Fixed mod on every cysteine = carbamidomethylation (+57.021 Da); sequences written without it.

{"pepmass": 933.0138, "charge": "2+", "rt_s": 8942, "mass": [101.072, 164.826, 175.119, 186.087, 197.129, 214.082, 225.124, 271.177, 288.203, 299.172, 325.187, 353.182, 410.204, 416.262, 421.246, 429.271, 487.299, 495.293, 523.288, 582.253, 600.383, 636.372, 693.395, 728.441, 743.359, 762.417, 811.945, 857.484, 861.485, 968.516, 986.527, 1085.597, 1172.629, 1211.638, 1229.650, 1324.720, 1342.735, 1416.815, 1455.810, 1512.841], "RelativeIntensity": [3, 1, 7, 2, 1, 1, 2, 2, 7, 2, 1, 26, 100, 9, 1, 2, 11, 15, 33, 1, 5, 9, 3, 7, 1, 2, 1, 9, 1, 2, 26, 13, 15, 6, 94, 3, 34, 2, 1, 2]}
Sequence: (-17.03)-QIQGLIGSVEEQLAQLR
Probability correct: 99%
Formula: C81H137N23O27
Error: +4.1 ppm
Order taken from the database: Q1-I2
Peak assignments:
* 175.119 = y1 +R
* 288.203 = y2 +L
* 416.262 = y3 +Q
* 487.299 = y4 +A
* 600.383 = y5 +L
* 728.441 = y6 +Q
* 857.484 = y7 +E
* 986.527 = y8 +E
* 1085.597 = y9 +V
* 1172.629 = y10 +S
* 1229.650 = y11 +G
* 1342.735 = y12 +I
* 1455.810 = y13 +L
* 1512.841 = y14 +G
* 225.124 = b2 +(-17.03)-QI
* 353.182 = b3 +Q
* 410.204 = b4 +G
* 523.288 = b5 +L
* 636.372 = b6 +I
* 693.395 = b7 +G
* 271.177 = y2-NH3
* 968.516 = y8-H2O
* 1211.638 = y11-H2O
* 1324.720 = y12-H2O
* 811.945 = y15-H2O++
* 762.417 = b8-H2O
* 861.485 = b9-H2O
* 197.129 = a2
* 325.187 = a3
* 495.293 = a5
* 186.087 = QG internal
* 299.172 = IQG internal
* 101.072 = imm. Q

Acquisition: Sampled organism(s): Homo sapiens. Recorded for this sample: material: stimulated saliva; extract: LysC and trypsin digest; method: nano-LC C18 reversed phase, Q Exactive HF, top12 DDA HCD. Fragmentation method: HCD.